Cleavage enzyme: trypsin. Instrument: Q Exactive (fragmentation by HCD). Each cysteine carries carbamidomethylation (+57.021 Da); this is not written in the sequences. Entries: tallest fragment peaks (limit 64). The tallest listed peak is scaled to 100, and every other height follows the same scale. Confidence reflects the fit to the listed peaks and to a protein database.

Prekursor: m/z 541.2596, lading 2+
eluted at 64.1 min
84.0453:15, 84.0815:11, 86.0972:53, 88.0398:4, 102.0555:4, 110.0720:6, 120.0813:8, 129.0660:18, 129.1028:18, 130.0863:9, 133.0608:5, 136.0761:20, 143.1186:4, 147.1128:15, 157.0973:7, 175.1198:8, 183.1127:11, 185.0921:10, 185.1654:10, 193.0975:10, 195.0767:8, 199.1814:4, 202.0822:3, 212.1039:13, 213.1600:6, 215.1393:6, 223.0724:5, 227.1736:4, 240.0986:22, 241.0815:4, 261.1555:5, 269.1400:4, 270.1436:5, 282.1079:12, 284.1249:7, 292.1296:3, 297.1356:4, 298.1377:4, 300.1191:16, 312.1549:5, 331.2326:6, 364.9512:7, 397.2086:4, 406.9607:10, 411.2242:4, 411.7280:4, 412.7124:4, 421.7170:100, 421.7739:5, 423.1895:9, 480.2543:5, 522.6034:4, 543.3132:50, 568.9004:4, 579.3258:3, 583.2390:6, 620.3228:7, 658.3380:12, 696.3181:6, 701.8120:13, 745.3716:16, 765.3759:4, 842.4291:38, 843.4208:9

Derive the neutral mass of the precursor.
A neutral mass of 1080.505 Da follows from (m/z − 1.00728) × 2.

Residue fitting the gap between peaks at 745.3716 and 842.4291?
The residue matching the gap of 97.0575 is proline (P), residue mass 97.0528.

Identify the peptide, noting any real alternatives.
[Gln->pyro-Glu]-QQPSDPDALK
Reliability: highly likely
Other possibilities: none

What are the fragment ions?
421.72 = y8(2+); 86.10 = immonium L/I; 543.31 = y5; 842.43 = y8; 240.10 = b2; 129.10 = y1-H2O; 300.12 = internal PSD; 745.37 = y7; 147.11 = y1; 84.05 = a1; 212.10 = a2; 282.11 = internal PSD-H2O; 658.34 = y6; 84.08 = immonium K-NH3; 185.09 = internal PS; 130.09 = y1-NH3; 157.10 = internal PS-CO; 284.12 = internal PDA; 331.23 = y3; 583.24 = internal PSDPDA; 223.07 = b2-NH3; 397.21 = internal PDAL; 412.71 = y8-H2O(2+); 88.04 = immonium D

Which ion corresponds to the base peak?
The peak at m/z 421.7170 is the ion y8(2+), which here means the last 8 residues (PSDPDALK), charge 2+.

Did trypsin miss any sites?
No missed cleavages.